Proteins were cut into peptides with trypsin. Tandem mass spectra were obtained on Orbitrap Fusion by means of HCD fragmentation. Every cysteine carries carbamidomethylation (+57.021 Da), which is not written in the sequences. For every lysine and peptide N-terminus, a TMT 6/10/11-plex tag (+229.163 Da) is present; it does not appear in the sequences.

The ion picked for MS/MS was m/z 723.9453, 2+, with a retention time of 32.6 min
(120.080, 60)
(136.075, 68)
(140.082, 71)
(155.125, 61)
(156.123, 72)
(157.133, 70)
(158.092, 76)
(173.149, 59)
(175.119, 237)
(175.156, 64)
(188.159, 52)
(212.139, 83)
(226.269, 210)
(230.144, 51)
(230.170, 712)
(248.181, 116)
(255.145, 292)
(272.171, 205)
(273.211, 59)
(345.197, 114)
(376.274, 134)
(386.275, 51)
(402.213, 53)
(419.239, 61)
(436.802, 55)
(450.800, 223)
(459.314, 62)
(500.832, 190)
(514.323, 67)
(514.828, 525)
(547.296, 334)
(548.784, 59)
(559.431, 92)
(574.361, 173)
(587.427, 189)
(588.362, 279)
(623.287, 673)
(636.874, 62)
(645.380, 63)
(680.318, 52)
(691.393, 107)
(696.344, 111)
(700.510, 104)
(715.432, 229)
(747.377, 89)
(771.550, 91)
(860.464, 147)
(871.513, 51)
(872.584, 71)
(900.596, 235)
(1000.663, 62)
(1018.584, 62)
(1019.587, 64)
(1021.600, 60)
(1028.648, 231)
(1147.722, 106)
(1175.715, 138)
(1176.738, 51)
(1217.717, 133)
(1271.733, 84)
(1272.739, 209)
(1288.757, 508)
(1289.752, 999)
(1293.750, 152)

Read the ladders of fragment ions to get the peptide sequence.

Precursor (2+) at m/z 723.9453: neutral mass 1445.876 Da.

y-ion ladder, read starting at the C-terminus, from H2O plus a proton (19.018):
y1 175.119: +156.101 = R
y2 272.171: +97.052 = P
y3 419.239: +147.068 = F
y4 547.296: +128.057 = Q
y6 747.377: +200.081 = possibly A + E (order not shown)
y7 860.464: +113.087 = L/I
The whole peptide (MH+) lies 586.42 above the last y ion, matching K(+229.16) with the terminal +229.16

Take a proton (1.007) as the start and read the b series from the N-terminus:
b1 587.427: +586.420 = K(+229.16) with the terminal +229.16
b2 700.510: +113.083 = L/I
b3 771.550: +71.040 = A
b4 900.596: +129.046 = E
b5 1028.648: +128.052 = Q
b6 1175.715: +147.067 = F
From the final b ion to the whole peptide (MH+ minus water): 253.16 = possibly P + R (order not shown)

Result: KLAEQFPR, 1445.876 Da (calculated). The masses do not tell L from I, so that choice is not read from the ladders.

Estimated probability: 99%
Fragment ions: 230.17 cleaved tag; 514.83 b5^2+; 547.30 y4; 255.15 y2-NH3; 588.36 b6^2+; 175.12 y1; 900.60 b4; 1028.65 b5; 715.43 parent-NH3^2+; 450.80 b4^2+; 272.17 y2; 587.43 b1; 860.46 y7; 1175.72 b6; 1147.72 a6; 700.51 b2; 559.43 a1; 771.55 b3; 747.38 y6; 158.09 y1-NH3; 419.24 y3; 120.08 Imm-F; 402.21 y3-NH3